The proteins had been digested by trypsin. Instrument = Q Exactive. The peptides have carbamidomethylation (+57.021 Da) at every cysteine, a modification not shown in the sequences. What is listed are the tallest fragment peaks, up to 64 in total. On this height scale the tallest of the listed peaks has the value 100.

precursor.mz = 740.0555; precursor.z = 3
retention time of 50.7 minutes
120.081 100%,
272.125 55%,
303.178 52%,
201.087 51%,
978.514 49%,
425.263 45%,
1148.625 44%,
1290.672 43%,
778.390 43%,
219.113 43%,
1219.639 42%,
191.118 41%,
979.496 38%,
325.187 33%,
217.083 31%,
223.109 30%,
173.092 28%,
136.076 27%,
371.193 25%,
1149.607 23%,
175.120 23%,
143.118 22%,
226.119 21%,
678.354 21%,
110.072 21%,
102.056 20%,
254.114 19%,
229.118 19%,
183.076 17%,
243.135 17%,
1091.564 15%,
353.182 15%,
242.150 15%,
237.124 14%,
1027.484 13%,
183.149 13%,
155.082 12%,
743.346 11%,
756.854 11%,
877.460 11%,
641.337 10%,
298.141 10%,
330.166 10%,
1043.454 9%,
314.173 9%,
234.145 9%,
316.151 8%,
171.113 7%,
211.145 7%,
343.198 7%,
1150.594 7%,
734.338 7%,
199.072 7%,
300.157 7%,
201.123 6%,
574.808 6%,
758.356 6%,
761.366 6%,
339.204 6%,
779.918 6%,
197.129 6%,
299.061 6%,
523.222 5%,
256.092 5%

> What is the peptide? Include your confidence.
EAAVVSELEAAGITVHTDHIR
Confidence: 0.99

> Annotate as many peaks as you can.
272.13 -> b3 | 201.09 -> b2 | 978.51 -> y8 | 425.26 -> y3 | 1148.63 -> y10 | 1290.67 -> y12 | 778.39 -> y6 | 1219.64 -> y11 | 217.08 -> SE internal | 173.09 -> a2 | 371.19 -> b4 | 175.12 -> y1 | 143.12 -> AV-CO internal | 110.07 -> imm(H) | 102.06 -> a1 | 254.11 -> b3-H2O | 183.08 -> b2-H2O | 243.14 -> EL internal | 353.18 -> b4-H2O | 242.15 -> AAV internal | 877.46 -> y7 | 641.34 -> y5 | 298.14 -> VSE-H2O internal | 330.17 -> SEL internal | 314.17 -> LEA internal | 316.15 -> VSE internal | 171.11 -> AV internal | 343.20 -> a4 | 199.07 -> SE-H2O internal | 201.12 -> TV internal | 574.81 -> y10²⁺ | 761.37 -> y6-NH3

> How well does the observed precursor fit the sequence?
Theoretical m/z = 740.0536, thus error = +2.6 ppm.